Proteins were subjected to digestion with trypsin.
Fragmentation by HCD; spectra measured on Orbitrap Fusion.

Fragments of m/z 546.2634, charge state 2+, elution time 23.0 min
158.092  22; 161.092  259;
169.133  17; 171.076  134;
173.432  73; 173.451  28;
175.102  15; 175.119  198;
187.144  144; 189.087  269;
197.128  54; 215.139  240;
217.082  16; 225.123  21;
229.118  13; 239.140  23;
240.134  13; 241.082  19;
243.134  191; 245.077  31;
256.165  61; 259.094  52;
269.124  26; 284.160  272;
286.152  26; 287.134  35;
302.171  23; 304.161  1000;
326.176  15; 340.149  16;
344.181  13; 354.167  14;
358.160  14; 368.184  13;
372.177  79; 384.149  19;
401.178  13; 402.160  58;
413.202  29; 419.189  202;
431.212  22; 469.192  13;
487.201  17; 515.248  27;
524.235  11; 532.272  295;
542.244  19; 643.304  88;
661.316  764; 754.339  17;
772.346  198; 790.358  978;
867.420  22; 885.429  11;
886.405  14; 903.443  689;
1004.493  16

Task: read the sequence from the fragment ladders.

A neutral mass of 1090.512 Da follows from the precursor at m/z 546.2634 with charge 2+.

y-ion series, C-terminus onward, starting at 19.018 (water plus a proton):
y1 175.119: +156.101 = R
y2 304.161: +129.042 = E
y3 419.189: +115.028 = D
y4 532.272: +113.083 = L/I
y5 661.316: +129.044 = E
y6 790.358: +129.042 = E
y7 903.443: +113.085 = L/I
y8 1004.493: +101.050 = T
Taking the last y ion from MH+ leaves 87.03 = S

Reading the b ions from the N-terminus, with a proton (1.007) as the start:
b2 189.087: +188.080 = a gap that fits G + M, or S + T (order open)
b3 302.171: +113.084 = L/I
b4 431.212: +129.041 = E

STLEEIDER, calculated mass 1090.514 Da, is the peptide that was matched. The steps do not tell L from I, so the letters chosen there are not shown by the ladders.

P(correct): 99%
Peak labels: 158.092 [y1-NH3]; 161.092 [a2]; 171.076 [b2-H2O]; 175.119 [y1]; 187.144 [internal-TL-CO]; 189.087 [b2]; 197.128 [internal-TL-H2O]; 215.139 [internal-TL]; 217.082 [internal-DE-CO]; 225.123 [internal-LE-H2O]; 229.118 [internal-ID]; 241.082 [internal-EE-H2O]; 243.134 [internal-LE]; 245.077 [internal-DE]; 259.094 [internal-EE]; 284.160 [b3-H2O]; 286.152 [y2-H2O]; 287.134 [y2-NH3]; 302.171 [b3]; 304.161 [y2]; 340.149 [internal-EID-H2O]; 344.181 [internal-TLE]; 354.167 [internal-LEE-H2O]; 358.160 [internal-EID]; 372.177 [internal-LEE]; 401.178 [y3-H2O]; 402.160 [y3-NH3]; 413.202 [b4-H2O]; 419.189 [y3]; 431.212 [b4]; 487.201 [internal-EEID]; 515.248 [y4-NH3]; 532.272 [y4]; 542.244 [b5-H2O]; 643.304 [y5-H2O]; 661.316 [y5]; 772.346 [y6-H2O]; 790.358 [y6]; 885.429 [y7-H2O]; 903.443 [y7]; 1004.493 [y8]